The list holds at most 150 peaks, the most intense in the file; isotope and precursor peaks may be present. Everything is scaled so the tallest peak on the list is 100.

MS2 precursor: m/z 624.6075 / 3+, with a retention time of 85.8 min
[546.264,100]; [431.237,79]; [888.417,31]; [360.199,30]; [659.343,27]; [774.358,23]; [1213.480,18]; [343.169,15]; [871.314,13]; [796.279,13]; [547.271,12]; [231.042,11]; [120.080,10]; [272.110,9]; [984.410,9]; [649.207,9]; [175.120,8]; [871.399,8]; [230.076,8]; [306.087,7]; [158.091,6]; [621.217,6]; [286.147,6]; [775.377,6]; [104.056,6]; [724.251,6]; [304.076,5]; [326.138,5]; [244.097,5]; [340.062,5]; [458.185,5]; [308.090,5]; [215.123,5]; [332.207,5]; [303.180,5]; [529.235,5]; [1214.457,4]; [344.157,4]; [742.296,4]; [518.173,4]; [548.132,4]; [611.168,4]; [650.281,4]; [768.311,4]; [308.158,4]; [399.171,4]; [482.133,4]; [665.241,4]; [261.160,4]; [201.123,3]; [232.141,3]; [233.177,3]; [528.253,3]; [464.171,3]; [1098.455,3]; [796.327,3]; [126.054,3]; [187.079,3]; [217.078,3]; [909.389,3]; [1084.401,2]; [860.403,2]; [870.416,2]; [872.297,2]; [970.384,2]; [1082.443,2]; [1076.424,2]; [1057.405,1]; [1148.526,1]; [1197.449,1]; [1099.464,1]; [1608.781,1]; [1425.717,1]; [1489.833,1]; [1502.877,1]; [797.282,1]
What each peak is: y(1) 175.120, y(2) 232.141, y(3) 303.180, y(4) 360.199, y(5) 431.237, y(6) 546.264, y(7) 659.343, y(9) 888.417, b(3) 611.168, b(4) 724.251, b(5) 871.314, b(6) 984.410, b(7) 1098.455, b(8) 1213.480, y(1)-NH3 158.091, y(3)-NH3 286.147, y(4)-NH3 343.169, y(6)-H2O 528.253, y(6)-NH3 529.235, y(9)-H2O 870.416, y(9)-NH3 871.399, ND internal 230.076, LF internal 261.160, imm. M 104.056, imm. F 120.080, y(6) iso1 547.271, b(7) iso1 1099.464
Interpretation: MC[Glutathione]ALFINDLDAGAGR, fairly high
Elemental formula: C76H122N22O27S3
Monoisotopic mass: 1870.8012 Da
Precursor error: -0.3 ppm
Share of listed intensity explained: 67%
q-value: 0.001
Precursor neutral mass: 1870.801 Da
Order taken from the database: M1-A3

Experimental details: Experimental condition: organism: Physcomitrella patens. The protein sample was treated with trypsin for digestion. The data come from TripleTOF 5600.